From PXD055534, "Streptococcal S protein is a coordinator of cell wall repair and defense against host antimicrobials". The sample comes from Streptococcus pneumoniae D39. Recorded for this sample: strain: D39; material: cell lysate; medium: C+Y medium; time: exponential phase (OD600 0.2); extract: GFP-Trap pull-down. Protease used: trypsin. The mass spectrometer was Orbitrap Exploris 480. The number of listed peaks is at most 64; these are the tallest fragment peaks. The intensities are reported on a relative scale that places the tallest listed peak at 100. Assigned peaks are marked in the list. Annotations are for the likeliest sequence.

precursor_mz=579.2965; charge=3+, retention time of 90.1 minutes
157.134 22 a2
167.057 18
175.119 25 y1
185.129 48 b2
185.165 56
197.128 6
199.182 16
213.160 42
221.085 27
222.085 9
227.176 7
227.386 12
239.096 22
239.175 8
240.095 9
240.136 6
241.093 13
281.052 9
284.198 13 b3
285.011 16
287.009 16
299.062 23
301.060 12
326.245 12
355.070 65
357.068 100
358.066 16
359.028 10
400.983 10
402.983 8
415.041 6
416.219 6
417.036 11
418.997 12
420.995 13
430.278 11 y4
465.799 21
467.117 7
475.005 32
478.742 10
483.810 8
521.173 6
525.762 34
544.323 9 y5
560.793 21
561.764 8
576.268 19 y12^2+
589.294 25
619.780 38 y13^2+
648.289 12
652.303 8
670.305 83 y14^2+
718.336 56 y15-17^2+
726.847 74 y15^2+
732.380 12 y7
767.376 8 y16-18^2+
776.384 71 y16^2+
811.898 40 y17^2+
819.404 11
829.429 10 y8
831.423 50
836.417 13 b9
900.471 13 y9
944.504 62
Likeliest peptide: IAVLTSGGDAPGMNAAIR and a sodium ion in place of a proton (+21.982 Da), position not fixed by the fragments
Estimated probability: 90%
Runners-up: -
Protein's organism: Streptococcus pneumoniae
Precursor neutral mass: 1734.868 Da